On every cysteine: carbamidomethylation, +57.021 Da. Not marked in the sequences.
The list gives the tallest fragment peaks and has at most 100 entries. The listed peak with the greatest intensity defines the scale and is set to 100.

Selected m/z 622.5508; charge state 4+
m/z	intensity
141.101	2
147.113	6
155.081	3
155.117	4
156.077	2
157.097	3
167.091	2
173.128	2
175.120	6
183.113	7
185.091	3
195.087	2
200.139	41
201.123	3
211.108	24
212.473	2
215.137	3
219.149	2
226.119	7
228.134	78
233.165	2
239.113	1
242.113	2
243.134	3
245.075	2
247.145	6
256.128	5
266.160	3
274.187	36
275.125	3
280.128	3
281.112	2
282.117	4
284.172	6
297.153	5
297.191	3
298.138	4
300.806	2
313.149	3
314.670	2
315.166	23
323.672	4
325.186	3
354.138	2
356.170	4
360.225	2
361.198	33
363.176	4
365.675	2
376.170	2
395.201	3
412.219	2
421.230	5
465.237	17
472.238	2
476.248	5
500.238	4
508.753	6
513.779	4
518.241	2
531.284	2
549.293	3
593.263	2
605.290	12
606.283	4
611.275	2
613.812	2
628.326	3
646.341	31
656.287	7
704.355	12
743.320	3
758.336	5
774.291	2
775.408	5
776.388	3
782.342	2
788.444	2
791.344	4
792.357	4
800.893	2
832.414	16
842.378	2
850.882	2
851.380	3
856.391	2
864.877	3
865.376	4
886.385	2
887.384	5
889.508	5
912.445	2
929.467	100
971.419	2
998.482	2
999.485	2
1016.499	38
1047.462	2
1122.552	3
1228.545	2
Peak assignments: 147.113 is y1 | 284.172 is y2 | 421.230 is y3 | 549.293 is y4 | 646.341 is y5 | 323.672 is y5 2+ | 1122.552 is y9 | 800.893 is y14 2+ | 201.123 is b2 | 395.201 is b4 | 611.275 is b6 | 758.336 is b7 | 887.384 is b8 | 1228.545 is b12 | 791.344 is b15 2+ | 864.877 is b16 2+ | 266.160 is y2-H2O | 315.166 is y5-NH3 2+ | 183.113 is b2-H2O | 593.263 is b6-H2O | 782.342 is b15-H2O 2+ | 173.128 is a2 | 865.376 is b16 2+ 13C
Hits:
1. LSGHSEFEAGNVHTDFIPQHHK: secure, 99%
Precursor mass error: +0.6 ppm; Intensity explained: 18%; Cleavages seen: 14 of 21; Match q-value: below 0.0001; Protein: Methylcrotonoyl-CoA carboxylase subunit alpha, mitochondrial (Mccc1, Q5I0C3); Location: 469-490; Precursor neutral mass: 2486.174 Da; Order not shown by the fragments: L1-S2, G3-H4, S5-E6, A9-V12, T14-D15

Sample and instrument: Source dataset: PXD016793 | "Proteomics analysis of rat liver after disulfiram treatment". Source organism: Rattus norvegicus. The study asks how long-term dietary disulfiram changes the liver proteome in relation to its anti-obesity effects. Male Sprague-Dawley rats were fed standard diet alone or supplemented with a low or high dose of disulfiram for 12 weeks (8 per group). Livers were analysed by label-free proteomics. Conditions of this sample: strain: Sprague-Dawley; material: liver; treatment: disulfiram; dose: 100 mg/kg body weight; medium: standard diet; time: 12 weeks. Proteins were cut into peptides with trypsin. Spectra were acquired by HCD fragmentation; the instrument was Q Exactive.